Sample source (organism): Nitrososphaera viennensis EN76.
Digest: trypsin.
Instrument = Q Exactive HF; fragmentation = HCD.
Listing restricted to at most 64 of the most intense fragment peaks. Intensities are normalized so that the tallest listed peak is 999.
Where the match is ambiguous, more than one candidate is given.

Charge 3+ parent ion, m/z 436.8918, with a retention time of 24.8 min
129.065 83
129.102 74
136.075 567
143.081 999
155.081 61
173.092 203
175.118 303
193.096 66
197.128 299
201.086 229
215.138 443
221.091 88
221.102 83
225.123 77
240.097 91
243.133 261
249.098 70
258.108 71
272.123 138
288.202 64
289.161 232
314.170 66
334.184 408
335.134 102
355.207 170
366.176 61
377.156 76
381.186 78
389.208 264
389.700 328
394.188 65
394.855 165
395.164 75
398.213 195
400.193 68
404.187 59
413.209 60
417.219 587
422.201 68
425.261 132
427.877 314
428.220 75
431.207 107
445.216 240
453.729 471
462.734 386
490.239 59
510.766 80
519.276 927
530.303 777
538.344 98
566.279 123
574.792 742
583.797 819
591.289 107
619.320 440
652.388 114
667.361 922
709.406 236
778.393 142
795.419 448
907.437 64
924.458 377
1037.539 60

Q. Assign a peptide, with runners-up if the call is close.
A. AAELEQHLQNR
Est. probability: 99%

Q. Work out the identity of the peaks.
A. b2 143.08, y8²⁺ 519.28, y5 667.36, y9²⁺ 583.80, y4 530.30, y9-H2O²⁺ 574.79, y3 417.22, y7-H2O²⁺ 453.73, y6 795.42, int(EL-CO) 215.14, y10²⁺ 619.32, y5²⁺ 334.18, y7²⁺ 462.73, y7 924.46, y6-NH3²⁺ 389.70, y1 175.12, int(EL) 243.13, y2 289.16, int(AE) 201.09, int(AE-CO) 173.09, y6²⁺ 398.21, y6-NH3 778.39, b3 272.12, int(EQ-H2O) 240.10, b7-H2O²⁺ 381.19, int(EL-H2O) 225.12, int(EQH-H2O) 377.16, int(EQH) 395.16, int(EQ) 258.11, y3-NH3 400.19, int(AEL) 314.17, y7-NH3 907.44, y8 1037.54

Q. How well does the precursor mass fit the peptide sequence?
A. Using the theoretical m/z of 436.8933, one obtains an error of -3.5 ppm.